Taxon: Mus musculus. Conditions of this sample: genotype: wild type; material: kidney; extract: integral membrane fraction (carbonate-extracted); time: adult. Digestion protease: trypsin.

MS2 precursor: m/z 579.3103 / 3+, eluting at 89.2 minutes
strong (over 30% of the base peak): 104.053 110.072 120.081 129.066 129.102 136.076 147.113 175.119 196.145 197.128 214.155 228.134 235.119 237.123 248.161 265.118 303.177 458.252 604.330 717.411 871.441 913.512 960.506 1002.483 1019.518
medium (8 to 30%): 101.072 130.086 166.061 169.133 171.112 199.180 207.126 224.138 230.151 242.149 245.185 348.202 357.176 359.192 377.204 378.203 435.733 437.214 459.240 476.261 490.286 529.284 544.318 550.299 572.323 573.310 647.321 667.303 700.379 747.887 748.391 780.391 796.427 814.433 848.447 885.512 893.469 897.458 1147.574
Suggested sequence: QIPHIQGNMINLETK
Estimated confidence: very strong, 99%
Modified residues: none
Formula: C75H126N22O23S
Monoisotopic mass: 1734.9087 Da
Backbone bonds with an ion: 11 of 14
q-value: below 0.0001
Taxon: Mus musculus
Identified fragments:
* 147.113 = y1
* 248.161 = y2
* 377.204 = y3
* 490.286 = y4
* 604.330 = y5
* 848.447 = y7
* 1147.574 = y10
* 747.887 = y13(2+)
* 242.149 = b2
* 476.261 = b4
* 717.411 = b6
* 1019.518 = b9
* 129.102 = y1-H2O
* 130.086 = y1-NH3
* 230.151 = y2-H2O
* 359.192 = y3-H2O
* 224.138 = b2-H2O
* 458.252 = b4-H2O
* 459.240 = b4-NH3
* 572.323 = b5-NH3
* 700.379 = b6-NH3
* 871.441 = b8-NH3
* 435.733 = b8-H2O(2+)
* 1002.483 = b9-NH3
* 101.072 = a1
* 214.155 = a2
* 573.310 = parent-H2O(3+)
* 207.126 = internal PH-CO
* 228.134 = internal IN
* 235.119 = internal PH
* 348.202 = internal IPH
* 357.176 = internal NLE
* 647.321 = internal PHIQGN
* 104.053 = immonium M
* 110.072 = immonium H
* 748.391 = y13(2+) M+1